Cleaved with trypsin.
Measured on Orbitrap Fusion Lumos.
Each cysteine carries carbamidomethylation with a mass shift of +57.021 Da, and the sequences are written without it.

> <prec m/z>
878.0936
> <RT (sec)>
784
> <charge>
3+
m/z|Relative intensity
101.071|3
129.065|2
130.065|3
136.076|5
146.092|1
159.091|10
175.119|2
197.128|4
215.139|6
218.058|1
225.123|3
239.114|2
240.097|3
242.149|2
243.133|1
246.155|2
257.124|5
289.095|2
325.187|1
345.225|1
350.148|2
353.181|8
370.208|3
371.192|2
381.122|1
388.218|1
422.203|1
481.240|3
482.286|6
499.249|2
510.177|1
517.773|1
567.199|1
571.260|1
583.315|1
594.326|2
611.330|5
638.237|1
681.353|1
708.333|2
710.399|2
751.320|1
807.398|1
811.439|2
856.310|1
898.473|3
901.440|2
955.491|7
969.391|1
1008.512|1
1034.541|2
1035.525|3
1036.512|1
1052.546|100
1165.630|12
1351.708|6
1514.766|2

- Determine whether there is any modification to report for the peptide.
  Negative.

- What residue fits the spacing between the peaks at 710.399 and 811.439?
  Taking the difference yields 101.040, in agreement with threonine (T), residue mass 101.048.

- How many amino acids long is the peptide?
  The peptide has 23 residues.

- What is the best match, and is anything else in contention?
  EIQQLSMAGCYWLPGSTVEHVAR (prob. 0.99)

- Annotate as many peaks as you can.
  101.071 [immonium Q] | 129.065 [int(AG)] | 136.076 [immonium Y] | 159.091 [immonium W] | 175.119 [y1] | 215.139 [a2] | 218.058 [int(GC)] | 225.123 [b2-H2O] | 242.149 [int(IQ)] | 243.133 [b2] | 246.155 [y2] | 257.124 [int(QQ)] | 289.095 [int(AGC)] | 345.225 [y3] | 350.148 [int(YW)] | 353.181 [b3-H2O] | 370.208 [int(IQQ)] | 371.192 [b3] | 381.122 [int(GCY)] | 481.240 [b4-H2O] | 482.286 [y4] | 499.249 [b4] | 510.177 [int(CYW)] | 517.773 [y10-H2O++] | 567.199 [int(GCYW)] | 583.315 [y11++] | 594.326 [b5-H2O] | 611.330 [y5] | 681.353 [b6-H2O] | 710.399 [y6] | 811.439 [y7] | 898.473 [y8] | 901.440 [b8] | 955.491 [y9] | 1034.541 [y10-H2O] | 1035.525 [y10-NH3] | 1052.546 [y10] | 1165.630 [y11] | 1351.708 [y12] | 1514.766 [y13]